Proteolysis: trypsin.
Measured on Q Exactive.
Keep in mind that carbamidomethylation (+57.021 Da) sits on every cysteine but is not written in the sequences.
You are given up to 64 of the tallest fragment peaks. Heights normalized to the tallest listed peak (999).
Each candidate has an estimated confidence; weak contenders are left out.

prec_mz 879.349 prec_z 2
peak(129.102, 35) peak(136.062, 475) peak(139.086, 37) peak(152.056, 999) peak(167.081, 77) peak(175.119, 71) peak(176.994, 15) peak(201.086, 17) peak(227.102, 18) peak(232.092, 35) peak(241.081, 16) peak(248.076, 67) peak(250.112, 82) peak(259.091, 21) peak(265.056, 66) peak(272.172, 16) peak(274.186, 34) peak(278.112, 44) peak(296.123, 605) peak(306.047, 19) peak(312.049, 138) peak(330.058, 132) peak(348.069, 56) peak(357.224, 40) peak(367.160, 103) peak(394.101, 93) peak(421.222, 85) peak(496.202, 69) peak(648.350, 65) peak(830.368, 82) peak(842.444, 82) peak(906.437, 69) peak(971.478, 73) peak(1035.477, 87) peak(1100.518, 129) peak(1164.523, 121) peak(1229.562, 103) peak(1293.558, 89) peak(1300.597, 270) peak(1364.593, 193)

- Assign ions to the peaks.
  175.119 -> y_1, 274.186 -> y_2, 421.222 -> y_3, 648.350 -> y_5, 906.437 -> y_7, 1035.477 -> y_8, 1164.523 -> y_9, 1293.558 -> y_10, 1364.593 -> y_11, 265.056 -> b_2, 394.101 -> b_3, 357.224 -> y_3-64, 971.478 -> y_8-64, 1100.518 -> y_9-64, 1229.562 -> y_10-64, 1300.597 -> y_11-64, 167.081 -> b_2-98, 296.123 -> b_3-98, 367.160 -> b_4-98, 496.202 -> b_5-98, 830.368 -> precursor-98^2+

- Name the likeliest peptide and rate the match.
  S[Phospho]PEAEEEEEQVM[Oxidation]VR
Certainty: 99%